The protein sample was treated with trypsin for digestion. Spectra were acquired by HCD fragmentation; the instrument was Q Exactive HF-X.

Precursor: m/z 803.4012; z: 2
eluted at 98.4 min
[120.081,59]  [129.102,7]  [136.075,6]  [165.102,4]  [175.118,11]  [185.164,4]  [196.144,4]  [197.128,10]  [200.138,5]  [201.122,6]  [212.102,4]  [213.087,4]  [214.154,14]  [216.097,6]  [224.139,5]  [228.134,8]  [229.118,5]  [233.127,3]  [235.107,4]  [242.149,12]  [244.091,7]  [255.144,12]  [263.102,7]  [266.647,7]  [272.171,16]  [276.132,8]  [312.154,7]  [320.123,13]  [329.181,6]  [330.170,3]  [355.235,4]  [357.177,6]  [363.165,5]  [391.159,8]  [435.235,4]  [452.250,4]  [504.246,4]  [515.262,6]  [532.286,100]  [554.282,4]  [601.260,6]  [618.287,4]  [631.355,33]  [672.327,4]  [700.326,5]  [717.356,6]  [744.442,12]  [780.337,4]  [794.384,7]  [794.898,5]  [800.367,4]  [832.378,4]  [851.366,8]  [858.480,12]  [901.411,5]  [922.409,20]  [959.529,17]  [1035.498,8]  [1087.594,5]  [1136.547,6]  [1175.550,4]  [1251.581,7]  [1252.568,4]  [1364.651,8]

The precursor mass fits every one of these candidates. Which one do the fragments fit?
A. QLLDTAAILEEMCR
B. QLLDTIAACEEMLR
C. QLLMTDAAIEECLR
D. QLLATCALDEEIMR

Choice B, QLLDTIAACEEMLR.

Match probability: 99%
Peaks accounted for: 175.118 is y1, 780.337 is y6, 851.366 is y7, 922.409 is y8, 1035.498 is y9, 1136.547 is y10, 1251.581 is y11, 1364.651 is y12, 242.149 is b2, 355.235 is b3, 224.139 is b2-H2O, 452.250 is b4-H2O, 554.282 is b5-NH3, 214.154 is a2, 794.384 is parent-H2O++, 794.898 is parent-NH3++
Likely co-fragmented peptide: FDGALNVDLTEFQTNLVPYPR, 3+, precursor 803.74. Ions: 263.102 is b2, 272.171 is y2, 320.123 is b3, 391.159 is b4, 435.235 is y3, 504.246 is b5, 532.286 is y4, 618.287 is b6, 631.355 is y5, 717.356 is b7, 744.442 is y6, 832.378 is b8, 858.480 is y7, 959.529 is y8, 1087.594 is y9, 1175.550 is b11